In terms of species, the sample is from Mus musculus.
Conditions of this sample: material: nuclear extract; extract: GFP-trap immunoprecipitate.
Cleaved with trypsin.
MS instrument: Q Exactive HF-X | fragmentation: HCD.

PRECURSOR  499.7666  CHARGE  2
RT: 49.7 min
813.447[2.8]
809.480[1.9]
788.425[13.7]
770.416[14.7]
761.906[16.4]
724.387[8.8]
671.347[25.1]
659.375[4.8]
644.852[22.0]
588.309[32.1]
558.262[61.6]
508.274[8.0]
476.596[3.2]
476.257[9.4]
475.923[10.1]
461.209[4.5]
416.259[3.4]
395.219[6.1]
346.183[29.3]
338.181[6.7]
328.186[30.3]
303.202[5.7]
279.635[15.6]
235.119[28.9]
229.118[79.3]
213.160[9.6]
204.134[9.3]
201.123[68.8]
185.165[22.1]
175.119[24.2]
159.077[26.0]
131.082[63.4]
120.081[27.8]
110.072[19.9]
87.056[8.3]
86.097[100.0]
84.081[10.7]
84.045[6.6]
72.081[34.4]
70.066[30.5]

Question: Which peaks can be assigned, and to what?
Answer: Imm-L/I at 86.10; b2 at 229.12; a2 at 201.12; y5 at 558.26; Imm-V at 72.08; Imm-P at 70.07; b3 at 328.19; y3 at 346.18; y6 at 671.35; y1 at 175.12; internal-LV-CO at 185.17; y5^2 at 279.64; y7 at 770.42; internal-LV at 213.16; Imm-N at 87.06; y4 at 461.21

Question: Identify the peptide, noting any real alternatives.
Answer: DLVLPDGNR 99%

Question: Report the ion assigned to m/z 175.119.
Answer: The ion y1 gives the peak at m/z 175.119; it corresponds to the last residue (R), charge 1+.